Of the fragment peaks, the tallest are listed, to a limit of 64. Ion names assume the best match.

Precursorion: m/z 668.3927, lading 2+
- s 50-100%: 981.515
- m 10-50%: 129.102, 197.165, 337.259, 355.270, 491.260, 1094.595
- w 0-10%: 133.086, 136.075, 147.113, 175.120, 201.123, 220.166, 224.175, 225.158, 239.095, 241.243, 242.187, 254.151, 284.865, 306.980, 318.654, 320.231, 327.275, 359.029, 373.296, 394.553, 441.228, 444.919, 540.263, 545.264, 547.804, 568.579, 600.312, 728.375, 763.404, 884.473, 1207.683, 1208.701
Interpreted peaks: y1 = 175.120; y4 = 600.312; y5 = 728.375; y8 = 981.515; y8²⁺ = 491.260; y9 = 1094.595; y9²⁺ = 547.804; y10 = 1207.683; b2 = 242.187; b3 = 355.270; b2-H2O = 224.175; b2-NH3 = 225.158; b3-H2O = 337.259; a3 = 327.275; int. PGV = 254.151; imm Y = 136.075
Ranked matches:
#1 KLLPGVQYVYR, probability 99%
Mods: none | Monoisotopic mass: 1334.7711 Da | Mass error: -0.2 ppm | Matched intensity: 73% | Taxon: Homo sapiens | Measured neutral mass: 1334.771 Da | Order taken from the database: P4-V6, Y8-Y10

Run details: Derived from Homo sapiens. Digestion of the proteins employed trypsin. The data were collected using HCD fragmentation.